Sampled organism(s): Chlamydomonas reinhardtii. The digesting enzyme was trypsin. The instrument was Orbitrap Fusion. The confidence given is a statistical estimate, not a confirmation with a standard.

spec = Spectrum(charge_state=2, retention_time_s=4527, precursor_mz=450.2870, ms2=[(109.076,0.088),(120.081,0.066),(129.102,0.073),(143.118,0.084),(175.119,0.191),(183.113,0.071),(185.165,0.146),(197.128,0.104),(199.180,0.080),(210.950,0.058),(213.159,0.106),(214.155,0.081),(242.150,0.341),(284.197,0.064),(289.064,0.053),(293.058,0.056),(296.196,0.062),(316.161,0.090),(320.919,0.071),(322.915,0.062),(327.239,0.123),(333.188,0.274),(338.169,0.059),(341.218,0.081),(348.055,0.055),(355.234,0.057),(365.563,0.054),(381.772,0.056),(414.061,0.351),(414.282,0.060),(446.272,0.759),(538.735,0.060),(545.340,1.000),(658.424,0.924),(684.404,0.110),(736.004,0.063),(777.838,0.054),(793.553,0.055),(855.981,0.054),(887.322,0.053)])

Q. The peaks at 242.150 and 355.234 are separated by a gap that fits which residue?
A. Observed difference: 113.084. Matching residue: leucine or isoleucine (L/I). Residue mass: 113.084.

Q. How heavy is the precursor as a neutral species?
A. Result 898.559 Da; calc: (m/z − 1.00728) × 2.

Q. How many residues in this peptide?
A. Peptide length = 9 residues.

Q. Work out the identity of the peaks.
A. 175.119 y1+, 185.165 int LV-CO, 213.159 int LV, 214.155 a3+, 242.150 b3+, 284.197 int GIL, 316.161 y3-NH3+, 327.239 a4+, 333.188 y3+, 355.234 b4+, 446.272 y4+, 545.340 y5+, 658.424 y6+

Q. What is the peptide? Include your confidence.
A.
- AGILVLSAR, probability 0.99

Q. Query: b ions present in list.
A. b3 and b4.

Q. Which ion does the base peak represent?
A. What appears at m/z 545.340 is y5+, namely the last 5 residues (VLSAR), charge 1+.